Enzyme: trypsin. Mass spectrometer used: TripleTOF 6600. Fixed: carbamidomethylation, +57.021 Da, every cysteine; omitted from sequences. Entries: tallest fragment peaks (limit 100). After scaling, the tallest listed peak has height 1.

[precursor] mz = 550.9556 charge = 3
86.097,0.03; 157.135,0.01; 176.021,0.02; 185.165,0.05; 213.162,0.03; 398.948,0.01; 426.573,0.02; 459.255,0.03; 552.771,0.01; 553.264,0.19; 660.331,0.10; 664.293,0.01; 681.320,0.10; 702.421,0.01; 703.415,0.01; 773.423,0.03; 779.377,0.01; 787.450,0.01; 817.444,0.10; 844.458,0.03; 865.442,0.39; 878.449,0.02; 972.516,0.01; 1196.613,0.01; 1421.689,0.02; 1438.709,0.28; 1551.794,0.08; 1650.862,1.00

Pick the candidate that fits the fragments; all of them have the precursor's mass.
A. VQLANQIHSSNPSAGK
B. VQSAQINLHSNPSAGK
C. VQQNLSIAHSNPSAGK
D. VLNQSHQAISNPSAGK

The answer is D. Matches (b and y ions) = 3 for A, 3 for B, 3 for C and 10 for D.

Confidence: 0.99
Ion assignments:
mz,ion
86.097,immonium L/I
185.165,a2
213.162,b2
459.255,y5
660.331,y7
773.423,y8
844.458,y9
878.449,b8
972.516,y10
1196.613,y12
1421.689,y14-NH3
1438.709,y14
1551.794,y15
1650.862,p